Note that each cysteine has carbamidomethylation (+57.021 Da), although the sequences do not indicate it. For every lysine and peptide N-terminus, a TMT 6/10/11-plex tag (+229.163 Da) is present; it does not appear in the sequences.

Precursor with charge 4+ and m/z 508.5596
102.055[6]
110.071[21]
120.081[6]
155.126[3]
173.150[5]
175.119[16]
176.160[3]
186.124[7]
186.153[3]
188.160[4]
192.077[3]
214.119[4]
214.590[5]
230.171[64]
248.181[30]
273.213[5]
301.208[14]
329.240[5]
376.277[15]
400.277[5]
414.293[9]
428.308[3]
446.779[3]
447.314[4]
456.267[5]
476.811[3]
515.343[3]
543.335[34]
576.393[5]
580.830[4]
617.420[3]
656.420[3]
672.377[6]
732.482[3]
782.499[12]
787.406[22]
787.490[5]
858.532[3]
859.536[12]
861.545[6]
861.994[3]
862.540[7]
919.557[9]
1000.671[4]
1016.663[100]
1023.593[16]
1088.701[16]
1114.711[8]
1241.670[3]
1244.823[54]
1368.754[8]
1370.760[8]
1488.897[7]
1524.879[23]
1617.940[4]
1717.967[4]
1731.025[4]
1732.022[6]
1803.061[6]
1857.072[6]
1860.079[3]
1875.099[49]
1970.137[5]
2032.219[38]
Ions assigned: 175.119: y1; 1244.823: y6; 1488.897: y8; 1617.940: y9; 1731.025: y10; 301.208: b1; 414.293: b2; 543.335: b3; 672.377: b4; 787.406: b5; 1000.671: y4-NH3; 1114.711: y5-NH3; 273.213: a1; 515.343: a3; 102.055: E immonium; 230.171: intact tag; 1732.022: y10 isotope
Peptide matches:
* ALEEDLNQKKR [firm, 99%]
Calculated monoisotopic mass: 2030.2093 Da
Precursor error: +0.0 ppm
Explained intensity: 35%
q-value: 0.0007
Residues whose order the peaks leave open: L6-K10

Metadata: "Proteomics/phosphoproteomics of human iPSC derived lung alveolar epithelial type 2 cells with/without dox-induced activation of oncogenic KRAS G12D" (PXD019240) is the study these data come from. Derived from Homo sapiens. Conditions of this sample: strain: iPSC line with NKX2-1 GFP and SFTPC tdTomato reporters; material: iPSC-derived alveolar epithelial type 2 cells; genotype: doxycycline-inducible KRAS G12D in AAVS1; extract: whole proteome; tmt mix: doxycycline vs vehicle. Protease: trypsin. MS used: Q Exactive HF-X. Charge deconvolution was applied to those fragments whose charge was readable.